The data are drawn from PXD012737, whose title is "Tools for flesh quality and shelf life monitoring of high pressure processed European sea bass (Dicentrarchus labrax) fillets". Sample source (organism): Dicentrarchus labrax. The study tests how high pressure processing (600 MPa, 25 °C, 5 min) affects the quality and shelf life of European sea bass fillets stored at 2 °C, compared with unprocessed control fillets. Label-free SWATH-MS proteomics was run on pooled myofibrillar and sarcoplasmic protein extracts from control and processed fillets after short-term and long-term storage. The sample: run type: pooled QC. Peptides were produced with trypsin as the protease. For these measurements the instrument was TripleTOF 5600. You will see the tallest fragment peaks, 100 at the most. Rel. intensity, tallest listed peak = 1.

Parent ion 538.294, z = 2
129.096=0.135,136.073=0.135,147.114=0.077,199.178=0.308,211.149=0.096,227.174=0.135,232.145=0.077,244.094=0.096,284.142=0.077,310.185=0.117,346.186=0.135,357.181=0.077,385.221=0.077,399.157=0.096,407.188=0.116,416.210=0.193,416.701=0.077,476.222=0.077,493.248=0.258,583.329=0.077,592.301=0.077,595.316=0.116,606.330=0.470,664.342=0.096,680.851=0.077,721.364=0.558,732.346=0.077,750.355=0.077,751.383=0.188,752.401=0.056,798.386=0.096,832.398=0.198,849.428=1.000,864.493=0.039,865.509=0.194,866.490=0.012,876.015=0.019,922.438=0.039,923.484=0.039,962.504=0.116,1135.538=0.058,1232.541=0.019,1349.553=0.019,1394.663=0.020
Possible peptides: {"LLQDLFNGR": 0.90}
Modified residues: none
Species: Dicentrarchus labrax
Order not fixed by the main ion series: G8-R9
Annotated peaks: a2 = 199.178 | b2 = 227.174 | y2 = 232.145 | int(QD) = 244.094 | y3 = 346.186 | y7-H2O^2 = 416.210 | y7-NH3^2 = 416.701 | y4-NH3 = 476.222 | y4 = 493.248 | y5 = 606.330 | y6 = 721.364 | y7-NH3 = 832.398 | y7 = 849.428 | y8 = 962.504